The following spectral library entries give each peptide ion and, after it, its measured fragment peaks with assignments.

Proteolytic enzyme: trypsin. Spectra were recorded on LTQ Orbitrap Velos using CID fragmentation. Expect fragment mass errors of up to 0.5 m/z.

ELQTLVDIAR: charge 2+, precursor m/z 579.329
233.19, 7; 246.14, 7 y(2);
261.17, 5; 288.20, 9;
353.18, 10 b(3)-H2O; 359.25, 34 y(3);
417.31, 5; 430.35, 8;
436.21, 7; 448.90, 30;
454.19, 10 b(4)-H2O; 458.34, 10 y(8)++;
473.29, 8; 474.28, 56 y(4);
477.31, 5; 487.42, 10;
491.25, 6; 505.47, 7;
517.18, 6; 519.14, 5;
521.25, 22; 522.32, 6;
534.94, 7; 537.26, 5;
543.37, 9; 546.71, 6;
547.60, 7; 549.21, 36;
558.30, 8; 560.44, 6;
561.35, 100; 562.37, 10;
563.23, 5; 566.40, 8;
567.28, 44 b(5)-H2O; 570.16, 90 precursor-H2O++;
570.85, 16; 573.36, 53 y(5);
617.35, 6; 620.47, 11;
622.27, 5; 666.29, 28;
670.28, 5; 678.69, 5;
684.47, 12 b(6); 686.48, 17 y(6);
711.51, 7; 712.53, 8;
727.37, 7; 732.50, 5;
745.48, 5; 749.39, 10;
760.47, 21; 761.63, 6;
781.24, 20; 782.42, 20;
787.51, 35 y(7); 798.44, 8;
818.08, 8; 860.53, 8;
896.42, 29; 897.43, 15;
915.59, 11 y(8); 982.64, 6
Chance of being right: 99%

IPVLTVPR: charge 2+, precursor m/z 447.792
136.06, 2; 157.01, 3;
183.10, 3 a(2); 197.06, 3;
205.03, 4; 211.06, 7 b(2);
233.06, 4; 272.13, 4 y(2);
310.15, 11 b(3); 333.85, 4;
343.00, 3; 357.20, 5;
358.47, 2; 362.02, 4;
371.24, 5 y(3); 382.30, 3;
385.56, 2; 391.31, 100 y(7)++;
392.14, 2; 395.27, 4 a(4);
404.33, 3; 419.20, 6;
422.60, 2; 423.32, 6 b(4);
426.40, 2; 429.04, 5;
430.15, 7; 431.10, 20;
435.80, 7; 436.66, 10;
438.01, 13; 438.88, 11;
460.34, 3; 471.41, 4;
472.33, 22 y(4); 473.36, 3 y(4) 13C;
475.26, 3; 480.26, 5;
483.33, 6; 506.12, 2;
514.62, 2; 524.38, 3 b(5);
532.27, 4; 533.41, 3;
537.85, 2; 540.90, 9;
561.81, 15; 564.99, 2;
566.28, 2; 585.40, 23 y(5);
586.35, 5 y(5) 13C; 589.04, 2;
590.35, 24; 600.33, 3;
604.45, 2; 614.45, 3;
619.52, 3; 630.22, 3;
651.42, 2; 661.41, 13;
662.38, 6; 684.46, 26 y(6);
685.43, 5 y(6) 13C; 781.54, 7 y(7)
Chance of being right: 99%

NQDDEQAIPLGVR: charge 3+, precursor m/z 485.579
144.11, 2; 147.13, 1;
162.15, 2; 207.09, 47;
233.16, 2; 235.06, 21;
261.23, 2; 271.26, 14 y(5)++;
303.25, 2; 327.87, 2;
331.25, 2 y(3); 348.21, 3;
365.90, 1; 369.25, 12;
371.35, 1; 401.17, 8 b(7)++;
401.91, 3; 422.37, 3;
442.80, 11; 443.92, 9;
457.81, 57 b(8)++; 463.33, 5;
467.47, 1; 468.63, 3;
476.71, 3; 477.41, 12;
506.74, 1; 509.41, 16;
541.43, 66 y(5); 542.46, 11 y(5) 13C;
550.32, 2; 562.97, 1;
591.48, 2 b(11)++; 596.38, 1;
606.45, 5; 607.46, 1;
624.45, 56; 654.65, 1;
679.45, 2; 697.47, 3;
701.50, 1; 710.43, 8;
719.48, 4; 725.60, 1;
730.47, 1; 737.50, 100;
738.35, 1; 801.40, 32 b(7);
802.44, 6 b(7) 13C; 825.56, 1;
843.57, 3; 914.52, 5 b(8);
915.57, 2 b(8) 13C
Chance of being right: 99%

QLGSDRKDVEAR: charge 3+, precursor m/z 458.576
196.10, 3; 197.07, 2;
214.18, 1; 224.18, 2;
225.12, 3 b(2)-NH3; 242.17, 1;
246.13, 15 y(2); 247.15, 1;
291.90, 1; 320.29, 1;
359.38, 2; 375.28, 3 y(3);
378.31, 6 y(10)+++; 384.32, 3 b(7)-H2O++;
416.23, 2; 433.44, 2;
437.39, 34 y(7)++; 440.25, 3;
441.05, 3; 442.08, 16 b(8)-H2O++;
442.82, 4; 446.90, 26;
449.10, 5; 449.89, 4;
452.77, 100 precursor-H2O+++; 466.35, 1;
474.30, 8 y(4); 475.39, 2 y(4) 13C;
477.85, 1; 483.32, 3 b(5)-H2O;
484.31, 2; 491.52, 2;
495.05, 4 y(8)++; 538.55, 2;
544.38, 1; 547.33, 2;
556.03, 33 b(10)-H2O++; 556.91, 4;
558.19, 3; 565.06, 3 b(10)++;
566.98, 41 y(10)++; 567.75, 2;
587.38, 2; 589.39, 4 y(5);
591.64, 1; 623.56, 1;
628.45, 1; 715.48, 1;
717.42, 1; 768.51, 1;
887.54, 1
Chance of being right: 99%